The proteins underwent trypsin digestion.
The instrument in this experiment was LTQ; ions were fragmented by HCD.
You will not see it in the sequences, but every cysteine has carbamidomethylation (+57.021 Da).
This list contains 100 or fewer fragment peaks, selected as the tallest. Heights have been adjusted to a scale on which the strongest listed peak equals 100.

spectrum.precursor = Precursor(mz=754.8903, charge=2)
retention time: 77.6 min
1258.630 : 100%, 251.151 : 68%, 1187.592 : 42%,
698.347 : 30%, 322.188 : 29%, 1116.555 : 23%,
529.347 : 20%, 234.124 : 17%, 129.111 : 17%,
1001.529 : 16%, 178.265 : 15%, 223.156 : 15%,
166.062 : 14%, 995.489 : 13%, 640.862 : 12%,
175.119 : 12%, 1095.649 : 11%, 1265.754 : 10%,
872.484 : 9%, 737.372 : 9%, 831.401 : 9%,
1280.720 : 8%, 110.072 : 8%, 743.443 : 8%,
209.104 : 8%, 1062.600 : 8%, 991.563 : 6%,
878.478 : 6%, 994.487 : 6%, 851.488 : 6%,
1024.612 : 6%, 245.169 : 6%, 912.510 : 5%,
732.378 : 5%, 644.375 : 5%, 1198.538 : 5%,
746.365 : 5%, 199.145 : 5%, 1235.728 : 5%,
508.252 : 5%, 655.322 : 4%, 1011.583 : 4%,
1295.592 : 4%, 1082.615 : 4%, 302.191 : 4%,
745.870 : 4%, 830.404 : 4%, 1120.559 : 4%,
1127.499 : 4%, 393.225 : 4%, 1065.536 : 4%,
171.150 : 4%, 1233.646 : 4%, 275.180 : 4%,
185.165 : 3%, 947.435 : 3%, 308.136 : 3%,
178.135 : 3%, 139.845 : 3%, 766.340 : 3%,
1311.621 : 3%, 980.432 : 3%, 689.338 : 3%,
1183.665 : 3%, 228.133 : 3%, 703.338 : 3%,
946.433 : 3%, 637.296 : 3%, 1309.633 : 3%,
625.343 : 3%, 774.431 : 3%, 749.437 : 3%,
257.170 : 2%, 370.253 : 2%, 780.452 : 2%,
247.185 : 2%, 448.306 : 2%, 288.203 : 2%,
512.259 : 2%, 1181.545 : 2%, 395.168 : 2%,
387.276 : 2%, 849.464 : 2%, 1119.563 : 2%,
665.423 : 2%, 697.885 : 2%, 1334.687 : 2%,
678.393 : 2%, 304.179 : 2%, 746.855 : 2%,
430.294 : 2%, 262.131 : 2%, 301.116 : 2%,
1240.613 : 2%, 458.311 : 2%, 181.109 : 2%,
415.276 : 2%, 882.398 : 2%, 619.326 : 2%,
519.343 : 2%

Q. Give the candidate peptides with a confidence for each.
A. LHAADEEVDAAVIR
Estimated confidence: 0.99

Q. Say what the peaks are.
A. 175.119 (y1), 288.203 (y2), 387.276 (y3), 458.311 (y4), 529.347 (y5), 644.375 (y6), 743.443 (y7), 872.484 (y8), 1001.529 (y9), 1116.555 (y10), 1187.592 (y11), 1258.630 (y12), 698.347 (y13²⁺), 251.151 (b2), 322.188 (b3), 393.225 (b4), 508.252 (b5), 637.296 (b6), 766.340 (b7), 980.432 (b9), 1240.613 (y12-H2O), 689.338 (y13-H2O²⁺), 304.179 (b3-H2O), 223.156 (a2), 181.109 (internal HA-CO), 209.104 (internal HA), 395.168 (internal HAAD), 110.072 (H immonium)

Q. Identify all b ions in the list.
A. b2, b3, b4, b5, b6, b7 and b9.

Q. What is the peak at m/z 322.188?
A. The peak at m/z 322.188 is b3: the first 3 residues (LHA), charge 1+.